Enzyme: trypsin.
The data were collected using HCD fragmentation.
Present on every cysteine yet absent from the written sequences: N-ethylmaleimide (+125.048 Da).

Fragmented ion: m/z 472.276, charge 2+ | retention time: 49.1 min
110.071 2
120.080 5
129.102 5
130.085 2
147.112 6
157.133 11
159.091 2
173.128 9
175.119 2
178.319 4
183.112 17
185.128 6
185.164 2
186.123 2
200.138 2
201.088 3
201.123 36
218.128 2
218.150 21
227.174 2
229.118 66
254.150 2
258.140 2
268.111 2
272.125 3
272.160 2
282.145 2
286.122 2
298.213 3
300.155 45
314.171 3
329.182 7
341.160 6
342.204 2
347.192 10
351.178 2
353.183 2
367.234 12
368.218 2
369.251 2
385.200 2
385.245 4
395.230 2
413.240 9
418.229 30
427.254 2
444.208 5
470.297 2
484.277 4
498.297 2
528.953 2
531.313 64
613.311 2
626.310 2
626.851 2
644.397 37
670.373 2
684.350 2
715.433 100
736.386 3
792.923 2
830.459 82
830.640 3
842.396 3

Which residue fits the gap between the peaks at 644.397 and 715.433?
They sit 71.036 apart, and that matches alanine (A) (residue mass 71.037).

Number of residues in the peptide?
Number of residues: 9.

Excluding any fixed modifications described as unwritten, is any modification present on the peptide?
No, none to report.

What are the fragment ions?
ion	m/z
y1 +K	147.112
y2 +A	218.150
y3 +E	347.192
y4 +A	418.229
y5 +L	531.313
y6 +L	644.397
y7 +A	715.433
y8 +D	830.459
b2 +LD	229.118
b3 +A	300.155
b4 +L	413.240
y1-H2O	129.102
y1-NH3	130.085
y2-H2O	200.138
y3-H2O	329.182
b3-H2O	282.145
b4-H2O	395.230
a2	201.123
a3	272.160
a4	385.245
internal AL-CO	157.133
internal AL	185.128
internal AE	201.088
internal LL	227.174
internal AEA	272.125
internal ALL	298.213
internal LAE	314.171
internal ALLA	369.251
internal LLAE	427.254

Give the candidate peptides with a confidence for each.
* LDALLAEAK - 0.99

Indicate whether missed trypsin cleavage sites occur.
None were missed.